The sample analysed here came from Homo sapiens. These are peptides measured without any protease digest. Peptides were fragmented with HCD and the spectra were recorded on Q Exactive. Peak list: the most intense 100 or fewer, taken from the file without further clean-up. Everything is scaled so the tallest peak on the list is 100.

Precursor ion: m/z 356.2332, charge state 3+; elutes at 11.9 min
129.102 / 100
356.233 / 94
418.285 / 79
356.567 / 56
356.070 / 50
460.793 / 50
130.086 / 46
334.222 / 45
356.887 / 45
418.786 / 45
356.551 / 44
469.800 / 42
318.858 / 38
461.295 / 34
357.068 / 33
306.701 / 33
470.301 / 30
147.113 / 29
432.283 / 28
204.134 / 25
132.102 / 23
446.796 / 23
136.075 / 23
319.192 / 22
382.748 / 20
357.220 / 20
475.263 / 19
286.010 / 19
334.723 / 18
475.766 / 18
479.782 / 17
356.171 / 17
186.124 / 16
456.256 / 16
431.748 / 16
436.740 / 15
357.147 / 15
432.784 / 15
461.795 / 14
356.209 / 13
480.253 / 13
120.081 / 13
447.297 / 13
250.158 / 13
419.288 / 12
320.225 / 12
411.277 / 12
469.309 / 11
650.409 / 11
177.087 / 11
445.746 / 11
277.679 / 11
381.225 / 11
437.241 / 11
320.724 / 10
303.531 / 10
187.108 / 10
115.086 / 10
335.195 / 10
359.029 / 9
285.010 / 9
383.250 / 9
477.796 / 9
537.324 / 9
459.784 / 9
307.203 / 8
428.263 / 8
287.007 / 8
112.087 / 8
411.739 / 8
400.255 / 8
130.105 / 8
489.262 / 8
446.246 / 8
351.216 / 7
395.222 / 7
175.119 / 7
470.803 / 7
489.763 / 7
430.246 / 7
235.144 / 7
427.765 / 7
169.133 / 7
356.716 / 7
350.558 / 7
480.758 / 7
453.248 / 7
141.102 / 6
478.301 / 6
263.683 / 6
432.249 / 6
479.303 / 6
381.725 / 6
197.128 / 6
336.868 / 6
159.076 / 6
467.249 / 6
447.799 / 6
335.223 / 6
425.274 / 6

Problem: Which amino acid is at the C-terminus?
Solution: Lysine, written K.

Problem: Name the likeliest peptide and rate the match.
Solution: RIRQLPVGK
Conf.: near certain, 99%

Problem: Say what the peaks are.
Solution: 112.087 (immonium R-NH3), 129.102 (y1-H2O), 130.086 (y1-NH3), 130.105 (y1-H2O 13C), 147.113 (y1), 186.124 (y2-H2O), 187.108 (y2-NH3), 204.134 (y2), 277.679 (b4++), 334.222 (b5++), 334.723 (b5++ 13C), 335.223 (b5++ 13C2), 350.558 (precursor-NH3+++), 356.233 (precursor+++), 356.567 (precursor+++ 13C), 382.748 (b6++), 383.250 (b6++ 13C), 400.255 (y4), 432.283 (b7++), 432.784 (b7++ 13C), 460.793 (b8++), 461.295 (b8++ 13C), 461.795 (b8++ 13C2), 537.324 (b4-NH3), 650.409 (b5-NH3)

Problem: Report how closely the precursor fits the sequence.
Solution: Calculated m/z: 356.2330; error: +0.6 ppm.

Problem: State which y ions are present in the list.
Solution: y1, y2 and y4.

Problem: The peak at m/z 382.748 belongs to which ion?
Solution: That's b6++ at m/z 382.748, in other words the first 6 residues (RIRQLP), charge 2+.